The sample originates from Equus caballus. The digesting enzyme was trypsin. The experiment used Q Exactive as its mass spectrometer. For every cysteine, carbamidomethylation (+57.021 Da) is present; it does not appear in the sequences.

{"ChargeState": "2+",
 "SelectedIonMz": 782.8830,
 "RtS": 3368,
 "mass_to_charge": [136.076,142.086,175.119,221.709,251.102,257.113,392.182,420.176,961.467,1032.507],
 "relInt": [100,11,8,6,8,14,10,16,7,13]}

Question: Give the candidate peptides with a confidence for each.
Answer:
1. [+42.0106]-VDYLANTEINSQR [99%]

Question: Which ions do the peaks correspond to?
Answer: [(136.076, "imm(Y)"), (142.086, "b1"), (175.119, "y1"), (257.113, "b2"), (392.182, "a3"), (420.176, "b3"), (961.467, "y8"), (1032.507, "y9")]

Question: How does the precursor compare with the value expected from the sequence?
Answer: Calculated m/z: 782.8837; error: -0.9 ppm.

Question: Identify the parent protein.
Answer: Pleckstrin homology domain-containing family F member 1 (PLEKHF1, A0A3Q2LSN2), residues 2 to 14.

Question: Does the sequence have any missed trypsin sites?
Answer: None present.

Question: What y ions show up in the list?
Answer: y1, y8 and y9.